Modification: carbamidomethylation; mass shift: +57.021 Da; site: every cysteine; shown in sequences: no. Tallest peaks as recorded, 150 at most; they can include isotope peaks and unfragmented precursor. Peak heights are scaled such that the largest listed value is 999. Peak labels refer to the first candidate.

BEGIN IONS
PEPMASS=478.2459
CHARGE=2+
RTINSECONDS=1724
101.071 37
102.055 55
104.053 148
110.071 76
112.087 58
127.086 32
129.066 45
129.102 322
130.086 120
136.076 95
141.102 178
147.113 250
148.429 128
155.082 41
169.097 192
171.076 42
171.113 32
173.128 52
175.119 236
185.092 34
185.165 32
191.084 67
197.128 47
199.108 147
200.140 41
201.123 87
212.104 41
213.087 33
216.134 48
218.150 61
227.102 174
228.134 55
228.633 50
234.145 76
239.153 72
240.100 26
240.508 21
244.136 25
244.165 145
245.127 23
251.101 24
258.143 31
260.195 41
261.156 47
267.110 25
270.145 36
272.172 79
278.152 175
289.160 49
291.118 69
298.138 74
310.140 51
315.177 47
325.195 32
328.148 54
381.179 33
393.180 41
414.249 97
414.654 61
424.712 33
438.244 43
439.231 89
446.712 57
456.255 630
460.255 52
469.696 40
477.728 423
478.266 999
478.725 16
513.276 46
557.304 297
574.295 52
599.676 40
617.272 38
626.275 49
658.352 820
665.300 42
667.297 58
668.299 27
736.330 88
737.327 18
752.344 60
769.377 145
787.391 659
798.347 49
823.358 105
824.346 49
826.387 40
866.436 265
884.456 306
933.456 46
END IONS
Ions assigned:
mz,ion
102.055,immonium E
112.087,immonium R-17
141.102,a2
169.097,b2
171.113,internal-TP-28
175.119,y1
185.092,internal-PS
199.108,internal-TP
227.102,internal-PE
228.633,y4^2
245.127,y2-17
270.145,a3
298.138,b3
310.140,internal-PET-18
328.148,internal-PET
381.179,b4-18
438.244,y4-18
439.231,y4-17
456.255,y4
557.304,y5
658.352,y6
769.377,y7-18
787.391,y7
866.436,y8-18
Interpretation: APETTPPSR
Reliability: 99%
PTMs: none; Molecular formula: C40H66N12O15; Mass error: +0.2 ppm; Matched intensity: 43%; Bonds covered: 5 of 8; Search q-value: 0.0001

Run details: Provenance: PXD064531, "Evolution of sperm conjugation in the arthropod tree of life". The sample: organism: Cuerna striata; material: spermatostyles (pooled from several males); extract: SDS-PAGE gel slice, in-gel tryptic digest; fraction: gel slice 2. Proteolytic enzyme: trypsin. The spectra were recorded on Orbitrap Fusion Lumos.